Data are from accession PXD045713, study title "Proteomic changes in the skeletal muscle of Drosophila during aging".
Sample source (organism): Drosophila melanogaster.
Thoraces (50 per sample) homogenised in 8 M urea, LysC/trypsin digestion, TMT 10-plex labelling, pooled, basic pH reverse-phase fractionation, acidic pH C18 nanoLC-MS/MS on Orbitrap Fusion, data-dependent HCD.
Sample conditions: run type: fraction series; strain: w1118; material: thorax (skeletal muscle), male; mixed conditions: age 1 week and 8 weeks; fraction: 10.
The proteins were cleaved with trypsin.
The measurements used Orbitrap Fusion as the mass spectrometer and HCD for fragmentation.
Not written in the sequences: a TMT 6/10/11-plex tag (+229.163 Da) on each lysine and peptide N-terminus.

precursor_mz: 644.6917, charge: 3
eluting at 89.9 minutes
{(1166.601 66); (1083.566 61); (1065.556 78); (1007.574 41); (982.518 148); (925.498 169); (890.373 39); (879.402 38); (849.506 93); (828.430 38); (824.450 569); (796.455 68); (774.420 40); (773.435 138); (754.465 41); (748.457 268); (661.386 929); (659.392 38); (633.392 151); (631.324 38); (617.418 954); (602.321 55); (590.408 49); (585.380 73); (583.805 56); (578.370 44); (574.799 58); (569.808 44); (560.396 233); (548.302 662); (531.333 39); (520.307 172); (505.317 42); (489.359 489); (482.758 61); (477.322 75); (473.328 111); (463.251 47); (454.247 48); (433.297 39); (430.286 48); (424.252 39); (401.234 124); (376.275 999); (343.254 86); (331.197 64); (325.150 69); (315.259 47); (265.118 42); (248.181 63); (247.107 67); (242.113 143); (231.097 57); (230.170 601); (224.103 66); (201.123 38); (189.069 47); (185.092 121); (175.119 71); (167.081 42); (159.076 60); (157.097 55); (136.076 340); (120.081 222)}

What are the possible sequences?
GNFIYTGTTMGALK
Reliability: 99%

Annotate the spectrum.
- 120.081: imm. F
- 136.076: imm. Y
- 159.076: int TG
- 189.069: int MG
- 230.170: intact tag
- 247.107: int YT-H2O
- 265.118: int YT
- 376.275: y(1)
- 401.234: b(2)
- 489.359: y(2)
- 520.307: a(3)
- 548.302: b(3)
- 560.396: y(3)
- 617.418: y(4)
- 633.392: a(4)
- 661.386: b(4)
- 748.457: y(5)
- 796.455: a(5)
- 824.450: b(5)
- 849.506: y(6)
- 925.498: b(6)
- 982.518: b(7)
- 1007.574: y(8)
- 1065.556: b(8)-H2O
- 1083.566: b(8)
- 1166.601: b(9)-H2O

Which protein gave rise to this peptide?
LD47540p (l(2)k09848, Q7K4B2), residues 249 to 262.

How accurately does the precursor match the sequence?
Theoretical m/z 644.6937; mass error -3.1 ppm.